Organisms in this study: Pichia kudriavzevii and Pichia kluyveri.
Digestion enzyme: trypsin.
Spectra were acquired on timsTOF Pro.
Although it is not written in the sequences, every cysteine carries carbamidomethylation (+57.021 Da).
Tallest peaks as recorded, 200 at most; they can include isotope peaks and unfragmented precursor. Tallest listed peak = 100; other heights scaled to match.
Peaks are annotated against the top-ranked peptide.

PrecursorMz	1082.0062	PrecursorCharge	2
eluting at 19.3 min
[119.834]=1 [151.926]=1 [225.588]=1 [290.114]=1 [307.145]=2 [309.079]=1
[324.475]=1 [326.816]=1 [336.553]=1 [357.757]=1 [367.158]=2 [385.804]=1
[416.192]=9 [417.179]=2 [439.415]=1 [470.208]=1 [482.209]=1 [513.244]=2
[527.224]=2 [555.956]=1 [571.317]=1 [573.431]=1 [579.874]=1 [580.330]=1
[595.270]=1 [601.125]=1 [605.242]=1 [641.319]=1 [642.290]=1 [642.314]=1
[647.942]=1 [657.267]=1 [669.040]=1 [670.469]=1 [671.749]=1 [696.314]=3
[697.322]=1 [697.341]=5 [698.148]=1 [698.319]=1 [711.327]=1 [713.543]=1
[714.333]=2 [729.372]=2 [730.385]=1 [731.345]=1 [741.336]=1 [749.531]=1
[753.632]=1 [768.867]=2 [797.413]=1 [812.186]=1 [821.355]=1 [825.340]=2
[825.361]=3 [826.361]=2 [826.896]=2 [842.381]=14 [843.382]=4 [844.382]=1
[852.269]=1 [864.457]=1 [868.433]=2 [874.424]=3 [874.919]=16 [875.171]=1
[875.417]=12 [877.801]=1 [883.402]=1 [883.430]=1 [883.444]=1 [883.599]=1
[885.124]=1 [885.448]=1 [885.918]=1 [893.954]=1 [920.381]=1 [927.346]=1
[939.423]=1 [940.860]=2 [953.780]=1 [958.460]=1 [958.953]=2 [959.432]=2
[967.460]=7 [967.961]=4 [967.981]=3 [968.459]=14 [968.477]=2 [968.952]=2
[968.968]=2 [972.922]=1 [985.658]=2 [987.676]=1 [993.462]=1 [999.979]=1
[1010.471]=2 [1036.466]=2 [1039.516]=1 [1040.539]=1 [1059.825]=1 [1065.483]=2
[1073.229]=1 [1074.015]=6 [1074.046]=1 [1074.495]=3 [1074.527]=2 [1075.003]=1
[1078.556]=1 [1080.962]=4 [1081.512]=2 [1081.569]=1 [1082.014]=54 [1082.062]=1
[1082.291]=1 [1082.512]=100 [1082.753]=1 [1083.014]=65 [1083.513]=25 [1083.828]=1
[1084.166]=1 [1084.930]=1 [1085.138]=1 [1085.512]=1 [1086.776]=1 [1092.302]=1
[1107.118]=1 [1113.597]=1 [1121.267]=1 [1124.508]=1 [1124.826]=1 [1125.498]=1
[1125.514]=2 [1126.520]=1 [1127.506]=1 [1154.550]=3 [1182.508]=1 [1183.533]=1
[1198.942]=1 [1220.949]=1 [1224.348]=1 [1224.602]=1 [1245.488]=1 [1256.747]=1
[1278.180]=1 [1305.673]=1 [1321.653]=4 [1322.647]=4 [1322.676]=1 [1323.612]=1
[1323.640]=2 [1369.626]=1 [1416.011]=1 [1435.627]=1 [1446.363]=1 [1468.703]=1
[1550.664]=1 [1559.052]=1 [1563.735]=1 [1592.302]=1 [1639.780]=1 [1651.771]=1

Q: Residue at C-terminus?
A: The residue is lysine (K).

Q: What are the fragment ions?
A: y2-NH3 290.114, y2 307.145, b3 416.192, y3 470.208, b4 513.244, b6-H2O 696.314, b6-H2O isotope 697.322, y6 697.341, b6 714.333, b7-NH3 825.361, b7-NH3 isotope 826.361, b7 842.381, b7 isotope 843.382, b7 2nd isotope 844.382, y17++ 874.424, y8 883.444, b8 939.423, y18-H2O++ 958.460, y18-NH3++ 958.953, y18++ 967.460, y18++ isotope 967.961, b9-NH3 993.462, b9 1010.471, y10 1039.516, precursor++ 1082.014, precursor++ isotope 1082.512, precursor++ 2nd isotope 1083.014, precursor++ 3rd isotope 1083.513, b10 1124.508, y12 1224.602, y13 1321.653, y13 isotope 1322.647, y13 2nd isotope 1323.640, y15 1563.735

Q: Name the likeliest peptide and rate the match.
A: TQWPSNQPANGVSVGGLYCK (prob. 90%)